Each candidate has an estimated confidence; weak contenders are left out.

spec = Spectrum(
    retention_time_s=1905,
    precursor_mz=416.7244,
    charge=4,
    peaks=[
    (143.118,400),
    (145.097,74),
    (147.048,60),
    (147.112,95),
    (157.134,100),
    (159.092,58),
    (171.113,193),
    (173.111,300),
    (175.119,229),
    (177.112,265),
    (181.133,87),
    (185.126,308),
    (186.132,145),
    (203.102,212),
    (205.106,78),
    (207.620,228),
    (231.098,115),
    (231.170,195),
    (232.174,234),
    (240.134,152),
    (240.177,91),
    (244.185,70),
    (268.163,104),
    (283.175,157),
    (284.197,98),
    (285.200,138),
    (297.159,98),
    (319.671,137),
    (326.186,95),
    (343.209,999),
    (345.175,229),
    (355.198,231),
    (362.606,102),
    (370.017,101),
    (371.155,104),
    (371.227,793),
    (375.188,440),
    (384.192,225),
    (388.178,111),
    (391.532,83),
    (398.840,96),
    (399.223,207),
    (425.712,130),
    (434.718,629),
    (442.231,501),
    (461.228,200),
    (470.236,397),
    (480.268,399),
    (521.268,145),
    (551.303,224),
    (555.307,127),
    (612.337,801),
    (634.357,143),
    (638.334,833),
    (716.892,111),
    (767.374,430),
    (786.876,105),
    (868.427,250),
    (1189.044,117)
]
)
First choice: KESPLGLATESAHPAR (prob. 99%)
Mods: none; Elemental formula: C71H118N22O24; Monoisotopic mass: 1662.8689 Da; Cleavages seen: 12 of 15; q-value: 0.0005; Precursor neutral mass: 1662.868 Da; Order not shown by the fragments: K1-S3, P14-A15
Fragment matches: 143.118 internal LG-28, 171.113 internal LG, 175.119 y1, 203.102 internal TE-28, 231.098 internal TE, 240.134 b2-18, 268.163 internal PLG, 284.197 internal LGL, 319.671 y6^2, 326.186 y3-17, 343.209 y3, 345.175 b3, 355.198 internal SPLG, 375.188 y7-18^2, 384.192 y7^2, 425.712 y8-18^2, 434.718 y8^2, 442.231 b4, 461.228 y9-18^2, 470.236 y9^2, 480.268 y4, 551.303 y5, 555.307 b5, 612.337 b6, 638.334 y6, 767.374 y7, 868.427 y8

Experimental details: Sample from Arabidopsis thaliana. Protease used: trypsin.